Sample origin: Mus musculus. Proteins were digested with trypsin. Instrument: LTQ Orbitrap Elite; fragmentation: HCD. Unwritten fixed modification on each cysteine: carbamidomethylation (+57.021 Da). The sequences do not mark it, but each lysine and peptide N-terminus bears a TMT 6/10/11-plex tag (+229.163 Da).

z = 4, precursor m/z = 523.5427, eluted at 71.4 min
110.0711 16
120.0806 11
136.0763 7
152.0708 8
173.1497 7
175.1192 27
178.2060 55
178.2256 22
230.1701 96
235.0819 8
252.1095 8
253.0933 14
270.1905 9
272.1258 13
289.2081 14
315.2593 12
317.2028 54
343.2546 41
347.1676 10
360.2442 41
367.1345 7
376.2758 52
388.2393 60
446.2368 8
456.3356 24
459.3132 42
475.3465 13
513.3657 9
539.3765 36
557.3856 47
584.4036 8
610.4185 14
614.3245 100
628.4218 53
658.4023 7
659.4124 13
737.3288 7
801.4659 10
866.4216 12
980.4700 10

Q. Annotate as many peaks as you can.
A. 175.1192: y1+ +R, 347.1676: y3+ +GD, 446.2368: y4+ +V, 614.3245: y6+ +PA, 866.4216: y8+ +HD, 343.2546: b1+ +L, 456.3356: b2+ +I, 557.3856: b3+ +T, 628.4218: b4+ +A, 539.3765: b3-H2O+, 610.4185: b4-H2O+, 315.2593: a1+, 252.1095: int NH, 253.0933: int HD, 272.1258: int GDV, 367.1345: int NHD, 110.0711: imm H, 230.1701: tag ion

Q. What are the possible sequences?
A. LITAIGDVVNHDPAVGDR (0.99)

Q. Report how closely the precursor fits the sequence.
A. We calculate m/z 523.5404, so the error is +4.5 ppm.

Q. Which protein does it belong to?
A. Glycogen phosphorylase, muscle form (Pygm, Q9WUB3), residues 623 to 640.

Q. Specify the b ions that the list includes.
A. b1, b2, b3 and b4.